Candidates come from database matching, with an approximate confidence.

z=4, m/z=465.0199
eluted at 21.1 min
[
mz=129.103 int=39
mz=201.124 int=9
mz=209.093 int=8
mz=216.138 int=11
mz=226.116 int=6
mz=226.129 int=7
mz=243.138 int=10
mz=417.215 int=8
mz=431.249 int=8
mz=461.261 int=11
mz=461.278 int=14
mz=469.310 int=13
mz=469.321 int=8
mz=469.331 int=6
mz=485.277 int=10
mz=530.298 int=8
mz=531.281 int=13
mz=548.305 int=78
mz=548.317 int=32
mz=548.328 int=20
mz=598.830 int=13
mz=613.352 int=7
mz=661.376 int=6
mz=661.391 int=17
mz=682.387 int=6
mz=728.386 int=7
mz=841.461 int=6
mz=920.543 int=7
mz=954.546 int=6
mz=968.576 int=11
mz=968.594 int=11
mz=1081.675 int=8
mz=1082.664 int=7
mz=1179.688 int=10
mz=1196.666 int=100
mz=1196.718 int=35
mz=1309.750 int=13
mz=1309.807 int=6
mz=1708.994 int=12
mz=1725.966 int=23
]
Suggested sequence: KNLLKLEELDISKNSL
Confidence in the match: probable
Formula: C82H145N21O27
Monoisotopic mass: 1856.0619 Da
Mass error: -6.1 ppm
Share of listed intensity explained: 50%
Backbone bonds with an ion: 7 of 15
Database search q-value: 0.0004
From protein: Toll-like receptor 7 (TLR7, Q9NYK1)
Residues: 647-662
Organism: Homo sapiens
Observed mass: 1856.050 Da
Residues the ladder does not order: K1-L4, K5-E8, K13-S15
Peak assignments:
461.278  y4
548.305  y5
661.391  y6
469.310  b4
968.576  b8
1081.675  b9
1196.666  b10
1309.750  b11
1725.966  b15
201.124  y2-18
530.298  y5-18
531.281  y5-17
226.116  b2-17

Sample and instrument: Source species: Homo sapiens. Sample details: run type: fraction series; strain: IHW09090; material: HLA-homozygous B lymphoblastoid cells; medium: RPMI with 15% fetal bovine serum and sodium pyruvate; extract: HLA-DQ-bound peptides (SPVL3 antibody affinity eluate); fraction: RP-HPLC fraction 23. No enzymatic digestion preceded the measurement of these peptides. The mass spectrometer used for acquisition was TripleTOF 5600.